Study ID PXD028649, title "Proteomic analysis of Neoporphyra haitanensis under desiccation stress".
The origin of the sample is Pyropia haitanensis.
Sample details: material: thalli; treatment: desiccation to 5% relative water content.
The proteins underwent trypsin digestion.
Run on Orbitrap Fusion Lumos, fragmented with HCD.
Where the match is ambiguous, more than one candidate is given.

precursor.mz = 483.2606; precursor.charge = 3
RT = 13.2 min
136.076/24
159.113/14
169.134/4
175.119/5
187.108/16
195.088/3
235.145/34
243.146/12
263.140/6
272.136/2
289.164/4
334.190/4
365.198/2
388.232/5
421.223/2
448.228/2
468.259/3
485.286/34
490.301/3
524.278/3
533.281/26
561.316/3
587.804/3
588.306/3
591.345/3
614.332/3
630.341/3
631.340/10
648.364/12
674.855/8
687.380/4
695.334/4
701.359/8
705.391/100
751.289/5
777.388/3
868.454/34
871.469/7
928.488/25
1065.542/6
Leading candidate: VSPVHGGLSEPVNR, 99%
Formula: C62H102N20O20; Error: +1.4 ppm; Bonds covered: 11 of 13; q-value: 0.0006; Neutral mass: 1446.760 Da; Cleavage: one end was not made by the enzyme; Order not shown by the fragments: P3-V4, G7-L8
Fragment assignments:
* 175.119 = y1
* 289.164 = y2
* 388.232 = y3
* 485.286 = y4
* 243.146 = y4^2
* 614.332 = y5
* 701.359 = y6
* 871.469 = y8
* 928.488 = y9
* 1065.542 = y10
* 533.281 = y10^2
* 631.340 = y12^2
* 674.855 = y13^2
* 187.108 = b2
* 272.136 = y2-17
* 468.259 = y4-17
* 524.278 = y10-18^2
* 159.113 = a2
* 195.088 = internal-HG
* 334.190 = internal-PVH
* 421.223 = internal-SPVH
* 561.316 = internal-PVHGGL